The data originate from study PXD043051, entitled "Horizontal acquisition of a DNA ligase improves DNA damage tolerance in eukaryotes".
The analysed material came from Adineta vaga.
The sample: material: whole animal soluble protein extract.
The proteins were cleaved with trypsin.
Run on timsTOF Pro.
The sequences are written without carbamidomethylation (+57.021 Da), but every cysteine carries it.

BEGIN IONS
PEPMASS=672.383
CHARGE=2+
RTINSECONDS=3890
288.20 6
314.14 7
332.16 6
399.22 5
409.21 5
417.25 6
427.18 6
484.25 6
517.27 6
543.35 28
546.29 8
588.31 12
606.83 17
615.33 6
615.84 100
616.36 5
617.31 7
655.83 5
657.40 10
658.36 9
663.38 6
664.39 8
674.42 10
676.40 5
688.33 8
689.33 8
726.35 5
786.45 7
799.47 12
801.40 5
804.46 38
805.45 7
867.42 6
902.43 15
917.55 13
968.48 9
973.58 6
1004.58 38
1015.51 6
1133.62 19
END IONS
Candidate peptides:
- IPESLFNPSIVK - almost certain
Theoretical neutral mass: 1342.7497 Da; Order taken from the database: P8-K12
Explained peaks: y5 at 543.35, y6 +N at 657.40, y7 +F at 804.46, y8 +L at 917.55, y9 +S at 1004.58, y10 +E at 1133.62, y11(2+) +P at 615.84, b7 at 801.40, y7-H2O at 786.45, y11-H2O(2+) at 606.83, b4-H2O at 409.21, b9-NH3 at 968.48, precursor-H2O(2+) at 663.38, internal PES at 314.14, internal PESLFN at 688.33